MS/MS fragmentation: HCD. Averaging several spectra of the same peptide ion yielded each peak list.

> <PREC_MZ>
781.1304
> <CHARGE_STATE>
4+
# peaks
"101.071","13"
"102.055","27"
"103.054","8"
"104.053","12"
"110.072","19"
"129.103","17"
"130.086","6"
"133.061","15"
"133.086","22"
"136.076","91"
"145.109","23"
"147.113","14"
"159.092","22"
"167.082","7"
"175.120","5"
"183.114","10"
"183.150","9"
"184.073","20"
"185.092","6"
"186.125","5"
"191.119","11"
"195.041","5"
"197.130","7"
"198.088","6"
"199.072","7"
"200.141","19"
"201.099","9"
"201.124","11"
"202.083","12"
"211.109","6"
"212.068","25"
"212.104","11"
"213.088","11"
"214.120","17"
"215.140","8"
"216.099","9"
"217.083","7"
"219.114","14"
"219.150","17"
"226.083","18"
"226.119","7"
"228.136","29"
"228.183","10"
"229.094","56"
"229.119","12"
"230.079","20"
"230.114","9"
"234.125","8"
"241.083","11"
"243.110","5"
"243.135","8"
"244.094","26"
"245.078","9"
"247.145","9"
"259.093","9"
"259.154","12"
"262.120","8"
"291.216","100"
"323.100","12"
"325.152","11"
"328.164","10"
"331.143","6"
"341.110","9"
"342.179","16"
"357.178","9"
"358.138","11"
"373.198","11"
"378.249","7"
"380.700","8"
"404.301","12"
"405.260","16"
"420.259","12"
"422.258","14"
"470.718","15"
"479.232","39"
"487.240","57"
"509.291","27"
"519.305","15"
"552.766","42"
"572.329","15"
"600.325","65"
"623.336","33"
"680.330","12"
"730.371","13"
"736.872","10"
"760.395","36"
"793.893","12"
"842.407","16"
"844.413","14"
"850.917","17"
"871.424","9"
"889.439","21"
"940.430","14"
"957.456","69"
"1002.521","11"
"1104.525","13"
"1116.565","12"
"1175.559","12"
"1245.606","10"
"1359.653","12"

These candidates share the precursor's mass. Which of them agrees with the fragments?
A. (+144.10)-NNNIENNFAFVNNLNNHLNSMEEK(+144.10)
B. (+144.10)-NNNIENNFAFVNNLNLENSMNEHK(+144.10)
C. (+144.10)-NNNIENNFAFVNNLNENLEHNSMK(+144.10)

C - (+144.10)-NNNIENNFAFVNNLNENLEHNSMK(+144.10). Matching b and y ions: 16 for A, 16 for B and 22 for C.

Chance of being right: 0.99
Fragment ions:
imm E	102.055
imm M	104.053
imm H	110.072
whole tag	145.109
b1	259.154
y1	291.216
int VNN	328.164
int NNI	342.179
int NIE	357.178
int ENN	358.138
b2	373.198
y5++	380.700
y2	422.258
b3	487.240
y3	509.291
a4	572.329
b4	600.325
y4	623.336
y10++	680.330
y11++	736.872
y5	760.395
y12++	793.893
y13-NH3++	842.407
y13++	850.917
y6-H2O	871.424
y6	889.439
b7-NH3	940.430
b7	957.456
y7	1002.521
b8	1104.525
y8	1116.565
b9	1175.559
y9	1245.606
y10	1359.653